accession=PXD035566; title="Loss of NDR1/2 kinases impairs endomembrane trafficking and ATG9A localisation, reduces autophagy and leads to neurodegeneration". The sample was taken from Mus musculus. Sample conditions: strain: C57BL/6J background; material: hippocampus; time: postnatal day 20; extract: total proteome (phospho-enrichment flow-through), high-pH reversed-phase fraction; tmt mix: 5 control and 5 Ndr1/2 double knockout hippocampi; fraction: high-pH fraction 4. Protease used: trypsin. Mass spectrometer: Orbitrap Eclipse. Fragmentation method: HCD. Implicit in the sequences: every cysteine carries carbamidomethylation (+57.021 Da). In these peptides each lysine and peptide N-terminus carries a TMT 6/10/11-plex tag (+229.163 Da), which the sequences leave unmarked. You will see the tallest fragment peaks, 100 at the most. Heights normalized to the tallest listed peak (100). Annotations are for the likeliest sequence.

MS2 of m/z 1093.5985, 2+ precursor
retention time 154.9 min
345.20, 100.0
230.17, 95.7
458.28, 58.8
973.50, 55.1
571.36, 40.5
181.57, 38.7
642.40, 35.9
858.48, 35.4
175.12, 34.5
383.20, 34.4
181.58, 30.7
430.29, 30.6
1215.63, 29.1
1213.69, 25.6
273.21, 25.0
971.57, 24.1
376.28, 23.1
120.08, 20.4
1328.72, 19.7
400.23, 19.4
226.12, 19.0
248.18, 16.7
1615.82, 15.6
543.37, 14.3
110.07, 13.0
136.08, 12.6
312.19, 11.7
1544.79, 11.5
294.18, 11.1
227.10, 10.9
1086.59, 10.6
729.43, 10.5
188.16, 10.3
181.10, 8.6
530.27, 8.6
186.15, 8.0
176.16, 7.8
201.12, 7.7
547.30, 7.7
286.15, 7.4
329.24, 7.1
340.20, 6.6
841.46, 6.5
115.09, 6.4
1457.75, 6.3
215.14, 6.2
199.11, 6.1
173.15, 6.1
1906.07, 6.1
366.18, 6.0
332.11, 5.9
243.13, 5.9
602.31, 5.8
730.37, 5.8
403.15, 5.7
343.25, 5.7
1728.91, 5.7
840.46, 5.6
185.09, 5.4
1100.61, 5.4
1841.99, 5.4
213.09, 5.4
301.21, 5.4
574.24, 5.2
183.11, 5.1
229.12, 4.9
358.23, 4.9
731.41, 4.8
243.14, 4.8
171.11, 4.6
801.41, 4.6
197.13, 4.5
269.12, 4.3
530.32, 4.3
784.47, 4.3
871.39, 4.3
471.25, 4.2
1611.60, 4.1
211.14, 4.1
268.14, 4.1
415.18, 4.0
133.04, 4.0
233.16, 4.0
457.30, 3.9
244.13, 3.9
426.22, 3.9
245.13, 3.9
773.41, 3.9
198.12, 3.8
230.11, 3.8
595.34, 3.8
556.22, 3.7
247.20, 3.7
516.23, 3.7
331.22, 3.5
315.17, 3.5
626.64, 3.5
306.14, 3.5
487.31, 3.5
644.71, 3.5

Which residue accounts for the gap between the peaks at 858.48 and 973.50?
The gap is 115.02, which matches aspartate (D), residue mass 115.03.

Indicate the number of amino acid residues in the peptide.
The peptide is 17 residues long.

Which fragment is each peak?
120.08 (F immonium); 171.11 (PT-CO internal); 175.12 (y1); 181.10 (PT-H2O internal); 197.13 (TL-H2O internal); 198.12 (PQ-CO internal); 199.11 (PT internal); 201.12 (DI-CO internal); 211.14 (IP internal); 215.14 (TL internal); 226.12 (PQ internal); 229.12 (DI internal); 230.17 (tag ion); 243.13 (IE internal); 245.13 (FP internal); 286.15 (y2-NH3); 294.18 (IPT-H2O internal); 312.19 (IPT internal); 332.11 (SED internal); 345.20 (b1); 383.20 (y3-NH3); 400.23 (y3); 403.15 (ASED internal); 430.29 (a2); 458.28 (b2); 471.25 (DIEI internal); 530.27 (y4-NH3); 543.37 (a3); 547.30 (y4); 571.36 (b3); 642.40 (b4); 729.43 (b5); 840.46 (b6-H2O); 841.46 (y7-NH3); 858.48 (b6); 971.57 (y8); 973.50 (b7); 1086.59 (b8); 1100.61 (y9); 1213.69 (y10); 1215.63 (b9); 1328.72 (b10); 1457.75 (y12); 1544.79 (y13); 1615.82 (y14); 1728.91 (y15); 1841.99 (y16)

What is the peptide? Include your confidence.
DLLASEDIEIPTLFPQR
Chance of being right: 0.99
Other possibilities: -

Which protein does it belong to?
TOM1-like protein 1 (Tom1l1, Q923U0), residues 365 to 381.